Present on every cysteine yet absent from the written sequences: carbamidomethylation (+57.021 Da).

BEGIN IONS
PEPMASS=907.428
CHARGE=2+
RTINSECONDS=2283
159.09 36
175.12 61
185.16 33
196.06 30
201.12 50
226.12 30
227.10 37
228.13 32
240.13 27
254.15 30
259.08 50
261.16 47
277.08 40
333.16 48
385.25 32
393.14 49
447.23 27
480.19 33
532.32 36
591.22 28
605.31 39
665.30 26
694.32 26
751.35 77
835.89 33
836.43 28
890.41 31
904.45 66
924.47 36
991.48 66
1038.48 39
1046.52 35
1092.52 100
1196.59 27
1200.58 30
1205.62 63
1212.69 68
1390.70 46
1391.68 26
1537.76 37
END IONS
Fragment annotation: 159.09 [Imm-W], 259.08 [b(2)-H2O], 261.16 [y(2)], 277.08 [b(2)], 333.16 [internal-FGQ], 447.23 [y(3)], 480.19 [internal-M(ox)FGQ], 591.22 [b(5)-H2O], 605.31 [y(5)], 904.45 [y(8)], 991.48 [y(9)], 1092.52 [y(10)], 1205.62 [y(11)], 1390.70 [y(13)], 1537.76 [y(14)]
Rank 1: EM(ox)FGQLTSGLESAWNK
Match confidence: very strong, 99%
Modified residues: oxidation on M2
Monoisotopic mass: 1812.8353 Da
Intensity explained: 44%
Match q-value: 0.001
Specificity: one end was not made by the enzyme
Residues whose order the peaks leave open: E1-M2, G4-Q5, G9-E11, S12-A13, N15-K16

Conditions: The origin of the sample is Nicotiana benthamiana. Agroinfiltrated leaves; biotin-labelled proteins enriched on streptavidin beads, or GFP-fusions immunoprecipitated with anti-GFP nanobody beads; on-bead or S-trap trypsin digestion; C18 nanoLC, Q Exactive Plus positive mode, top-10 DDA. The protease used was trypsin. MS/MS fragmentation: HCD.